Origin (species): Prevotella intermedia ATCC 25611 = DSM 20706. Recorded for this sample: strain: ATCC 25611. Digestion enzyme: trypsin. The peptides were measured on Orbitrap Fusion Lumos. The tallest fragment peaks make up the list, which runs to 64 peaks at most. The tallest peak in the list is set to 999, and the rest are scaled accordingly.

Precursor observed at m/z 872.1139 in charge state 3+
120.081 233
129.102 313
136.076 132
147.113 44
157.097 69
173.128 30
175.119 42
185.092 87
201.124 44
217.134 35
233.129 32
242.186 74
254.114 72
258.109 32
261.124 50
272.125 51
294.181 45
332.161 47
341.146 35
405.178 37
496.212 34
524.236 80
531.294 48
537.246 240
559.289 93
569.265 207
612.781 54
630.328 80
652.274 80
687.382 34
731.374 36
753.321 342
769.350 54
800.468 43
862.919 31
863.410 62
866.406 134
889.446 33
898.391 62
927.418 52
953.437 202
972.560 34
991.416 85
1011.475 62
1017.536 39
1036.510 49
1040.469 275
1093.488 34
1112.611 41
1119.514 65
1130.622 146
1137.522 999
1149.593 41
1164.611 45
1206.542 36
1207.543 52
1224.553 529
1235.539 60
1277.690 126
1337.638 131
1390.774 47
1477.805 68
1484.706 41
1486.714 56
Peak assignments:
m/z 175.119: y1
m/z 537.246: y4
m/z 652.274: y5
m/z 753.321: y6
m/z 866.406: y7
m/z 953.437: y8
m/z 1040.469: y9
m/z 1137.522: y10
m/z 569.265: y10^2+
m/z 1224.553: y11
m/z 612.781: y11^2+
m/z 1337.638: y12
m/z 1484.706: y13
m/z 242.186: b2
m/z 687.382: b7
m/z 800.468: b8
m/z 972.560: b10
m/z 1130.622: b12
m/z 1277.690: b13
m/z 1390.774: b14
m/z 1477.805: b15
m/z 1119.514: y10-H2O
m/z 1206.542: y11-H2O
m/z 863.410: y16-H2O^2+
m/z 1112.611: b12-H2O
m/z 157.097: int. SP-CO
m/z 173.128: int. LS-CO
m/z 185.092: int. SP
m/z 201.124: int. LS
m/z 233.129: int. PY-CO
m/z 254.114: int. SPS-H2O
m/z 261.124: int. PY
m/z 272.125: int. SPS
m/z 332.161: int. PYA
m/z 559.289: int. PYAGGI
m/z 120.081: immonium F
m/z 136.076: immonium Y
m/z 1207.543: y11-H2O isotope
Match: LKPYAGGIATSAFLSPSSITDC(+71.04)TSR (prob. 70%); else something unlisted (prob. 30%)
Precursor neutral mass: 2613.320 Da